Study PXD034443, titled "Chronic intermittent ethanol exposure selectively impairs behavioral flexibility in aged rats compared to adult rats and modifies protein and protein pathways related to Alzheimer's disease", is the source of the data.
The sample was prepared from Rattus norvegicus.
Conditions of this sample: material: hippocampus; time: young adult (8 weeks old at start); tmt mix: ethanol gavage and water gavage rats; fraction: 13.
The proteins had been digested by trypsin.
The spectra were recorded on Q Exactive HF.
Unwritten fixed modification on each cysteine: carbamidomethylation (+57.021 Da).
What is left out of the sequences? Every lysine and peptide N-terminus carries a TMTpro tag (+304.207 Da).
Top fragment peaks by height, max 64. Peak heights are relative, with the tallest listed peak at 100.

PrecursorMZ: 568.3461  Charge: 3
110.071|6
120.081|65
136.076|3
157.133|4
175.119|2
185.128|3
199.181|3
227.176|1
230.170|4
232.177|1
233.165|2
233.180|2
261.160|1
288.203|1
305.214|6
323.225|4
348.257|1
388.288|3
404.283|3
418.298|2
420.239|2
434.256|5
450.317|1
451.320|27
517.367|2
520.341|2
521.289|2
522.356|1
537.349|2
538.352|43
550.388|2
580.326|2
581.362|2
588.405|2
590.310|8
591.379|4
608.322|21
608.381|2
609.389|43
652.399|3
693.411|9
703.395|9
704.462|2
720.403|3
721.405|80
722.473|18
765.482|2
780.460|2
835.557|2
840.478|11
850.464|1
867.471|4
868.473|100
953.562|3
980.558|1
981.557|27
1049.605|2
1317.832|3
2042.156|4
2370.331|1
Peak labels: 451.320 [y(1) +K]; 538.352 [y(2) +S]; 609.389 [y(3) +A]; 722.473 [y(4) +L]; 835.557 [y(5) +I]; 721.405 [b(4)]; 868.473 [b(5) +F]; 981.557 [b(6) +I]; 520.341 [y(2)-H2O]; 591.379 [y(3)-H2O]; 704.462 [y(4)-H2O]; 703.395 [b(4)-H2O]; 850.464 [b(5)-H2O]; 693.411 [a(4)]; 840.478 [a(5)]; 953.562 [a(6)]; 157.133 [internal LA-CO]; 185.128 [internal LA]; 199.181 [internal IL-CO]; 227.176 [internal IL]; 233.165 [internal FI-CO]; 261.160 [internal FI]; 120.081 [F immonium]; 305.214 [whole tag]
Matches:
1) SLESFILASK | 50%
2) SLESFIALSK | 25%
The order of two neighbouring residues is in doubt.
Observed mass: 1702.016 Da